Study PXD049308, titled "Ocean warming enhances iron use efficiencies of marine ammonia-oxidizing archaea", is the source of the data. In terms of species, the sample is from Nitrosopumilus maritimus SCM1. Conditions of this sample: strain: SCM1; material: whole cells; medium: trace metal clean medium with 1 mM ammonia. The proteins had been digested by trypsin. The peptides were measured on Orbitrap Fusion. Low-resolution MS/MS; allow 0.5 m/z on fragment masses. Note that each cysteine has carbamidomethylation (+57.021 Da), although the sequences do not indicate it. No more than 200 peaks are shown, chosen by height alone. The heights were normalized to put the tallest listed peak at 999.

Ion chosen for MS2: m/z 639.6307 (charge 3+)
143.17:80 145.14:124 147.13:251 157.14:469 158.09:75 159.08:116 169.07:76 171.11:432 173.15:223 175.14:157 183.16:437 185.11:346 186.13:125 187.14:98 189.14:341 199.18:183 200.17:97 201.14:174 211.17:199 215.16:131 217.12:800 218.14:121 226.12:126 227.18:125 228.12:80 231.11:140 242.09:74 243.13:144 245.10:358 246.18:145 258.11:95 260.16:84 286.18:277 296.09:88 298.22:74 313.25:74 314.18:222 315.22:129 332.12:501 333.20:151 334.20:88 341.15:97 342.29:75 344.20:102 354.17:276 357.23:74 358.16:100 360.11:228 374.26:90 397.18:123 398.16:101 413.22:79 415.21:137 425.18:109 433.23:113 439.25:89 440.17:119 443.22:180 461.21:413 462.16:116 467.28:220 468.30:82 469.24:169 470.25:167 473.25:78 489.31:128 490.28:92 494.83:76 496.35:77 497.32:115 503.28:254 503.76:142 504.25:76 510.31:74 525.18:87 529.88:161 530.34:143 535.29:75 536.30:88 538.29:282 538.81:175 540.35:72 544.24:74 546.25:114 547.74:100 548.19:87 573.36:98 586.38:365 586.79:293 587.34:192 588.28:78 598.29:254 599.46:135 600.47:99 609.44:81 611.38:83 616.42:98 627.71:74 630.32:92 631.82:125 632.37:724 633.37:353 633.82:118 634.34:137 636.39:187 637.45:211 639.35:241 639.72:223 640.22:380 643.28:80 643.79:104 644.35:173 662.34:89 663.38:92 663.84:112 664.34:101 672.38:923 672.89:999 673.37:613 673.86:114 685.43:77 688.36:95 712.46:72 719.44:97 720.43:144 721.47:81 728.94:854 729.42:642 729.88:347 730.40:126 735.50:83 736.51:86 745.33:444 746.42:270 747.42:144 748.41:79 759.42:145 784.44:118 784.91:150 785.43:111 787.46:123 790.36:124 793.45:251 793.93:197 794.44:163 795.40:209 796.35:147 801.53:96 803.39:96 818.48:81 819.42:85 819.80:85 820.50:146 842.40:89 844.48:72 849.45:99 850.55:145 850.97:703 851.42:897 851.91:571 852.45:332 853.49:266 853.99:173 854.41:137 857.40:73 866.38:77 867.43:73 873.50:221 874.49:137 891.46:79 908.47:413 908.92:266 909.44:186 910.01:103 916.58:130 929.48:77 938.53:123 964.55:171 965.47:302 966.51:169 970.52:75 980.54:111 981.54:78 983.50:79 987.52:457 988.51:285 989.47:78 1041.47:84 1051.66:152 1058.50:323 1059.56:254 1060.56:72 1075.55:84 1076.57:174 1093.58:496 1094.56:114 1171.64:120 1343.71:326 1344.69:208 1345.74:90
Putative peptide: TDDEIGDLANKFEYMR, very high, 99%
Mods: none | Formula: C82H125N21O30S | Precursor mass error: +4.2 ppm | Intensity explained: 26% | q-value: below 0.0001 | From protein: histidine kinase (Nmar_1076, A9A4J4) | Position in protein: 371-386
Peaks accounted for:
157.14,y1-H2O
175.14,y1
189.14,a2
217.12,b2
332.12,b3
443.22,b4-H2O
461.21,b4
462.16,b4 isotope
469.24,y3
529.88,y8^2+
586.38,y9^2+
598.29,y4
672.38,y11^2+
728.94,y12^2+
745.33,y5
793.45,y13^2+
850.97,y14^2+
873.50,y6
874.49,y6 isotope
908.47,y15^2+
970.52,y7-NH3
987.52,y7
988.51,y7 isotope
1058.50,y8
1059.56,y8 isotope
1171.64,y9
1343.71,y11
1344.69,y11 isotope